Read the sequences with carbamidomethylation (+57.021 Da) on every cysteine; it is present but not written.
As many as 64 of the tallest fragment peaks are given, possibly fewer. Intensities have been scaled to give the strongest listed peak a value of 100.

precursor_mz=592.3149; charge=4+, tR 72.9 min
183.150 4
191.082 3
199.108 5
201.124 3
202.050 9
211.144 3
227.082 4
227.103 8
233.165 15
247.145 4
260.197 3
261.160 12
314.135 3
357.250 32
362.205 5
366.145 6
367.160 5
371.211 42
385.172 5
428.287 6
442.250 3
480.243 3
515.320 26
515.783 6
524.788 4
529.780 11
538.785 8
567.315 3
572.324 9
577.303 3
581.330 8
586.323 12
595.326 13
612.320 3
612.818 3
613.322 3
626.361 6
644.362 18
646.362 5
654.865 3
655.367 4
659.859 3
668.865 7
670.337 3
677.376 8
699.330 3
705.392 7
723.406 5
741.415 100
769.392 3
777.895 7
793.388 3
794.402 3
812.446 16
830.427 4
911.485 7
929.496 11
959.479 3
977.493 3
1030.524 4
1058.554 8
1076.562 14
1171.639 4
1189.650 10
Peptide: ESKKEDLVFIFW(diox)APESAPLK 0.90
Mods: dioxidation on W12
Elemental formula: C111H168N24O33
Explained intensity: 78%
Order not shown by the fragments: E1-L7, L19-K20
Assignments:
183.150 4 int(PL-CO)
191.082 3 ?
199.108 5 int(PE-CO)
201.124 3 ?
202.050 9 ?
211.144 3 int(PL)
227.082 4 ?
227.103 8 int(PE)
233.165 15 int(FI-CO)
247.145 4 int(VF)
260.197 3 y2
261.160 12 int(FI)
314.135 3 int(PES)
357.250 32 y3
362.205 5 y7-H2O++
366.145 6 int(FW(diox))
367.160 5 ?
371.211 42 y7++
385.172 5 int(APES)
428.287 6 y4
442.250 3 ?
480.243 3 ?
515.320 26 y5
515.783 6 ?
524.788 4 ?
529.780 11 b9-H2O++
538.785 8 b9++
567.315 3 ?
572.324 9 ?
577.303 3 ?
581.330 8 ?
586.323 12 b10-H2O++
595.326 13 b10++
612.320 3 ?
612.818 3 ?
613.322 3 ?
626.361 6 ?
644.362 18 y6
646.362 5 ?
654.865 3 ?
655.367 4 ?
659.859 3 b11-H2O++
668.865 7 b11++
670.337 3 ?
677.376 8 ?
699.330 3 b6-H2O
705.392 7 ?
723.406 5 y7-H2O
741.415 100 y7
769.392 3 ?
777.895 7 b12++
793.388 3 ?
794.402 3 ?
812.446 16 y8
830.427 4 b7
911.485 7 b8-H2O
929.496 11 b8
959.479 3 ?
977.493 3 ?
1030.524 4 y9
1058.554 8 b9-H2O
1076.562 14 b9
1171.639 4 b10-H2O
1189.650 10 b10

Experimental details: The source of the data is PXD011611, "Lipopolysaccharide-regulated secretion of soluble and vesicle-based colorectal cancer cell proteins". The sample analysed here came from Homo sapiens. Conditions of this sample: health: colorectal cancer. Peptides were produced with trypsin as the protease. The peptide ions were fragmented by HCD; the mass spectrometer was Q Exactive.